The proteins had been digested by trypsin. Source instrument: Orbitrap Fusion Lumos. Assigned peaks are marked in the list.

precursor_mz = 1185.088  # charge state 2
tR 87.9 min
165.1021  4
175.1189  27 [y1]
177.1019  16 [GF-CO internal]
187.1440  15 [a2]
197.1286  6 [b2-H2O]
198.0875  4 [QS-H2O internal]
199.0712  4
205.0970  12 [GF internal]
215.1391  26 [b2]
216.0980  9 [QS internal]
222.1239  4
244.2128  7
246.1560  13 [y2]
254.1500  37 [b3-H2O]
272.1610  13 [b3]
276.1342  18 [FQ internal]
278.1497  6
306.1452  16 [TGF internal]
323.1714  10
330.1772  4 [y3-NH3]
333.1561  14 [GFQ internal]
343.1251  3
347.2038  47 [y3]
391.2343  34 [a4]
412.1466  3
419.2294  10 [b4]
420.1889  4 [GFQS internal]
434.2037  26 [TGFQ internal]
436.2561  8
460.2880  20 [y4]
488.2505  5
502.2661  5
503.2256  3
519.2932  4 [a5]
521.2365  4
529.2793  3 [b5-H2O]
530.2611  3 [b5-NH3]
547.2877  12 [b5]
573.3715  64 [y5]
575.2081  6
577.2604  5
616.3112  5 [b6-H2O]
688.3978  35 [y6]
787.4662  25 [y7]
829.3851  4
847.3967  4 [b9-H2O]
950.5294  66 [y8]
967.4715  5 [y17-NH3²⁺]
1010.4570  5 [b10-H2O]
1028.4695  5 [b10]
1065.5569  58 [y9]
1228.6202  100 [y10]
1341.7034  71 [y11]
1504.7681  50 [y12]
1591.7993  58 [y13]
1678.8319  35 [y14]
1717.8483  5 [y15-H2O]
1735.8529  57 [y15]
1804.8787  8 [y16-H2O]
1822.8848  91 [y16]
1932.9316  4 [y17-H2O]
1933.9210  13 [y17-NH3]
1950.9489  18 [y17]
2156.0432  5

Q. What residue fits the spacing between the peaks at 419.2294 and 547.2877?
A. The match is glutamine (Q): gap 128.0583, residue mass 128.0586.

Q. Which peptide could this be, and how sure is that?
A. ITGFQSGSSYLYDYVDLITAR (prob. 99%)

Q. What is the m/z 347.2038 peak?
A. It is y3 at m/z 347.2038: the last 3 residues (TAR), charge 1+.